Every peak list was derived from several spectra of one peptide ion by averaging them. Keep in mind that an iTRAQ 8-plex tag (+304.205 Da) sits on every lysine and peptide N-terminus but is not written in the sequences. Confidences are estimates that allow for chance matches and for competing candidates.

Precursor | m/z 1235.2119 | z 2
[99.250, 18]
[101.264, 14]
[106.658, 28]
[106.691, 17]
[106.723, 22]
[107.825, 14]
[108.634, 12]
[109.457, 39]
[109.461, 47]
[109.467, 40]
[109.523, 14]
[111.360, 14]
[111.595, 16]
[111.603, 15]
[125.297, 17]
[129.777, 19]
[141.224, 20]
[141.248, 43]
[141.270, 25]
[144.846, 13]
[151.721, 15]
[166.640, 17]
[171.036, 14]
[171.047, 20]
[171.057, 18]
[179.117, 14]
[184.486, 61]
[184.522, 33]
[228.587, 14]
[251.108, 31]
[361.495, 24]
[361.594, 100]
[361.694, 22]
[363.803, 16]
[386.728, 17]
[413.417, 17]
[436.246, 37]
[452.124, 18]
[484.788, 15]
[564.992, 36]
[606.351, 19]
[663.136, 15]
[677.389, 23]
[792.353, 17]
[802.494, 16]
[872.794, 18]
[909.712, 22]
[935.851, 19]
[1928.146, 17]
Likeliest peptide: MLGALQSPAINLVTTLQAPAR, 60%; alternatively none of these, 40%
Assigned peaks:
[99.250, 18] [n/a]
[101.264, 14] [n/a]
[106.658, 28] [n/a]
[106.691, 17] [n/a]
[106.723, 22] [n/a]
[107.825, 14] [n/a]
[108.634, 12] [n/a]
[109.457, 39] [n/a]
[109.461, 47] [n/a]
[109.467, 40] [n/a]
[109.523, 14] [n/a]
[111.360, 14] [n/a]
[111.595, 16] [n/a]
[111.603, 15] [n/a]
[125.297, 17] [n/a]
[129.777, 19] [n/a]
[141.224, 20] [n/a]
[141.248, 43] [n/a]
[141.270, 25] [n/a]
[144.846, 13] [n/a]
[151.721, 15] [n/a]
[166.640, 17] [n/a]
[171.036, 14] [n/a]
[171.047, 20] [n/a]
[171.057, 18] [n/a]
[179.117, 14] [n/a]
[184.486, 61] [n/a]
[184.522, 33] [n/a]
[228.587, 14] [n/a]
[251.108, 31] [n/a]
[361.495, 24] [n/a]
[361.594, 100] [n/a]
[361.694, 22] [n/a]
[363.803, 16] [n/a]
[386.728, 17] [n/a]
[413.417, 17] [n/a]
[436.246, 37] [b1]
[452.124, 18] [n/a]
[484.788, 15] [n/a]
[564.992, 36] [n/a]
[606.351, 19] [b3]
[663.136, 15] [n/a]
[677.389, 23] [b4]
[792.353, 17] [n/a]
[802.494, 16] [n/a]
[872.794, 18] [n/a]
[909.712, 22] [n/a]
[935.851, 19] [n/a]
[1928.146, 17] [b16]

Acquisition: The sample originates from Arabidopsis thaliana. Fragmented using HCD.